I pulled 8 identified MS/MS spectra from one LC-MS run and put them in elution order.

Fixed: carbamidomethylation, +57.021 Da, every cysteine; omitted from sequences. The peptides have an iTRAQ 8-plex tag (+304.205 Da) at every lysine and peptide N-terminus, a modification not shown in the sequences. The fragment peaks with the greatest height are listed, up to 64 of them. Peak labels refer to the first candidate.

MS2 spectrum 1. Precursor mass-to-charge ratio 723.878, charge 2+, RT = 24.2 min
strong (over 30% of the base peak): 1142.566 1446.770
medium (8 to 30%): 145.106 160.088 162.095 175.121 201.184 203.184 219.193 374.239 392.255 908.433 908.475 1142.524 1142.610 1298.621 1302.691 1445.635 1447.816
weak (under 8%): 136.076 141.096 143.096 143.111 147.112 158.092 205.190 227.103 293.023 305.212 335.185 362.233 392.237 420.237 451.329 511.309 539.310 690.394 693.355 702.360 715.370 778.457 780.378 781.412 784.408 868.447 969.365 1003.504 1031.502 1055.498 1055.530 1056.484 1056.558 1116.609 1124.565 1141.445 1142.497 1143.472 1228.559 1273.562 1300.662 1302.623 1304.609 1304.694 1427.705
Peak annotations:
175.121,y1
693.355,y7
908.475,y10
1055.530,y11
392.237,b1
539.310,b2
868.447,b7
1031.502,b8
158.092,y1-17
511.309,a2
715.370,p-17(2+)
136.076,imm. Y
305.212,tag ion
Best match: SFGASGGYIAGR [0.90]
Modifications: only the fixed ones; Intensity explained: 16%; Cleavages seen: 6 of 11

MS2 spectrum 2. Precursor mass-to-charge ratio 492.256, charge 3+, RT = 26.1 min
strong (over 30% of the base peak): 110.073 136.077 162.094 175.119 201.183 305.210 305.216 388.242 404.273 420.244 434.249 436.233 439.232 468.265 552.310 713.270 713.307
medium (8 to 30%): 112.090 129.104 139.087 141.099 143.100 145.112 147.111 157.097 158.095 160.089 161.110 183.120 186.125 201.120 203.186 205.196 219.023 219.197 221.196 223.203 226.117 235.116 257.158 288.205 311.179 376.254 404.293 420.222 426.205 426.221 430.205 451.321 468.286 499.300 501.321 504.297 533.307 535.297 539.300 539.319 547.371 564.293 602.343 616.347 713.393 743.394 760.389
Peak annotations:
175.119,y1
436.233,y3
535.297,y4
539.319,b2
158.095,y1-17
136.077,imm. Y
305.210,tag ion
Best match: YAASENVFNR [0.90]
Modifications: only the fixed ones; Intensity explained: 18%; Cleavages seen: 4 of 9

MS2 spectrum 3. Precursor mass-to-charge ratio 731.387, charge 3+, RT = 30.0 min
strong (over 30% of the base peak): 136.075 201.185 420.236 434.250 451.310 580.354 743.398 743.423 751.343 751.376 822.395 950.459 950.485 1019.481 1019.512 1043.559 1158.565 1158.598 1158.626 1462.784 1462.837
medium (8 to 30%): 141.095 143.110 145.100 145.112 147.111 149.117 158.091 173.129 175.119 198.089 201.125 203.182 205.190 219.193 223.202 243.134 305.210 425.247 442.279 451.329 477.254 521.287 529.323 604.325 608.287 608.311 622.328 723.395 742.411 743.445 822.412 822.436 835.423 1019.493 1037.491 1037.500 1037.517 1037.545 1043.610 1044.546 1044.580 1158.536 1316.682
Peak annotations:
451.310,y1
580.354,y2
743.423,y3
434.250,b1
521.287,b2
622.328,b3
751.376,b4
822.412,b5
950.485,b6
1037.500,b7
604.325,b3-18
1019.493,b7-18
136.075,imm. Y
305.210,tag ion
Best match: ESTEAQSLEAVYEK [0.99]
Modifications: only the fixed ones; Intensity explained: 27%; Cleavages seen: 10 of 13

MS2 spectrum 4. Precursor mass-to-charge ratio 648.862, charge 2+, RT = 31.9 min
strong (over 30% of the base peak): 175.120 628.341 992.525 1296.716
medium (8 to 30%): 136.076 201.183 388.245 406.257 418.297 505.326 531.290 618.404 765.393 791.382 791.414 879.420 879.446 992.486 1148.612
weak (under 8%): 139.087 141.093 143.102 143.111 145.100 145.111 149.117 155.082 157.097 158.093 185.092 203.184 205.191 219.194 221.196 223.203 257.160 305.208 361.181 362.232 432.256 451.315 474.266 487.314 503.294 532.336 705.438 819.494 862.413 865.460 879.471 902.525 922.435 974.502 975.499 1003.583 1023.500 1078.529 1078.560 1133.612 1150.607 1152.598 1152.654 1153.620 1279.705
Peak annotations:
175.120,y1
432.256,y4
503.294,y5
765.393,y7
879.420,y8
418.297,b1
532.336,b2
865.460,b5
158.093,y1-17
257.160,y2-17
862.413,y8-17
1296.716,p
Best match: LNDFASAVR [0.99]
Modifications: only the fixed ones; Intensity explained: 30%; Cleavages seen: 5 of 8

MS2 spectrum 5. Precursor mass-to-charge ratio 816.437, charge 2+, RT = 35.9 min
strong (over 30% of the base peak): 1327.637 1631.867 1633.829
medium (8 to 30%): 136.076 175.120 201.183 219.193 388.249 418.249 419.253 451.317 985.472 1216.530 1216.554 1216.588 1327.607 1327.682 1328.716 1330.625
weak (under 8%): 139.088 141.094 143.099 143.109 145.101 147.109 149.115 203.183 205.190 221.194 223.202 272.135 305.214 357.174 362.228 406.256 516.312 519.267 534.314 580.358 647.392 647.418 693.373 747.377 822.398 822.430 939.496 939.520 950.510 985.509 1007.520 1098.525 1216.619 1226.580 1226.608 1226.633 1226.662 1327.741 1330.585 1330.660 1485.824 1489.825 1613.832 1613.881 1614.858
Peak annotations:
175.120,y1
693.373,y5
822.398,y6
985.472,y7
1226.608,y9
406.256,b1
534.314,b2
647.392,b3
939.520,b5
272.135,y2-17
516.312,b2-18
1631.867,p
136.076,imm. Y
Best match: TQLYEYLQNR [0.90]
Modifications: only the fixed ones; Intensity explained: 30%; Cleavages seen: 6 of 9

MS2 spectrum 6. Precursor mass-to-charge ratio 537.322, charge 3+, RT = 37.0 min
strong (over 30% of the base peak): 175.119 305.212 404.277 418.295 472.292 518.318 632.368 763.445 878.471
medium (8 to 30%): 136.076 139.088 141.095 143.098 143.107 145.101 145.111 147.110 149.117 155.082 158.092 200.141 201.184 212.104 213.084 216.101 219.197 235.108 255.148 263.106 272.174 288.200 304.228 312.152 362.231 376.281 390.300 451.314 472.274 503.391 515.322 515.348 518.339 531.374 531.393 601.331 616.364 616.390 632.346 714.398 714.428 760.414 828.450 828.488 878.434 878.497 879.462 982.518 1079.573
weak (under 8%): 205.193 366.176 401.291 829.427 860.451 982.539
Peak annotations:
175.119,y1
272.174,y2
472.292,y4
601.331,y5
714.428,y6
828.450,y7
982.539,y9
1079.573,y10
418.295,b1
531.374,b2
158.092,y1-17
255.148,y2-17
390.300,a1
503.391,a2
366.176,internal PGPN
305.212,tag ion
Best match: LIPGPNLESIPR [0.99]
Modifications: only the fixed ones; Intensity explained: 37%; Cleavages seen: 9 of 11

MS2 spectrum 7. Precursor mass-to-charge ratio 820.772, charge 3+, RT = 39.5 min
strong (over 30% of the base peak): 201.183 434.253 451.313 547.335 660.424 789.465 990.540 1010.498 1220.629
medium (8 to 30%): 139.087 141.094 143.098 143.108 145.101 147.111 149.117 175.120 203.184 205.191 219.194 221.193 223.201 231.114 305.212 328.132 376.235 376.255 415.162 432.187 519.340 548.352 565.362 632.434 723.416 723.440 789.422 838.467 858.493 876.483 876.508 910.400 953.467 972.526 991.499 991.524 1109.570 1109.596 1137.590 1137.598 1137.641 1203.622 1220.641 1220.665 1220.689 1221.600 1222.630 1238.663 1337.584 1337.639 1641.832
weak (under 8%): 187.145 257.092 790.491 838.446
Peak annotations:
451.313,y1
565.362,y2
723.440,y4
838.467,y5
953.467,y6
1010.498,y7
1109.570,y8
434.253,b1
547.335,b2
660.424,b3
789.465,b4
876.508,b5
990.540,b6
1137.598,b7
1238.663,b8
858.493,b5-18
972.526,b6-18
1220.641,b8-18
519.340,a2
632.434,a3
305.212,tag ion
Best match: ELLESNFTLVGDDGTNK [0.99]
Modifications: only the fixed ones; Intensity explained: 55%; Cleavages seen: 15 of 16

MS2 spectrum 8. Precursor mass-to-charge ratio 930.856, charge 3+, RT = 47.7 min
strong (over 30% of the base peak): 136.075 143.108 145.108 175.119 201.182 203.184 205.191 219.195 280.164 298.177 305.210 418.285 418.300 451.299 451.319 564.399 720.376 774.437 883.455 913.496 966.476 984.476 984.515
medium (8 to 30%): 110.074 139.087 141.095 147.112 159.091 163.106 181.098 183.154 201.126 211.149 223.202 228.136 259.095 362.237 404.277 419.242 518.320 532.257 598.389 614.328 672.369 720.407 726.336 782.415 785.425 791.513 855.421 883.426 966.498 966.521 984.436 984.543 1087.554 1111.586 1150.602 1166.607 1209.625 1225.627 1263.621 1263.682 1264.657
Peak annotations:
451.319,y1
564.399,y2
791.513,y4
518.320,b2
720.376,b4
883.455,b5
984.476,b6
966.476,b6-18
1263.621,b9-18
1264.657,b9-17
136.075,imm. Y
305.210,tag ion
Best match: NVSDYTPLSLAASGGYVNIIK [0.90]
Modifications: only the fixed ones; Intensity explained: 27%; Cleavages seen: 7 of 20

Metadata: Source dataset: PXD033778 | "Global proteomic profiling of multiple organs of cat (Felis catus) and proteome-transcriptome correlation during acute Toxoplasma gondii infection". Derived from Felis catus. Sample conditions: time: 7 days post-infection. Protease: trypsin. The mass spectrometer used for acquisition was TripleTOF 5600.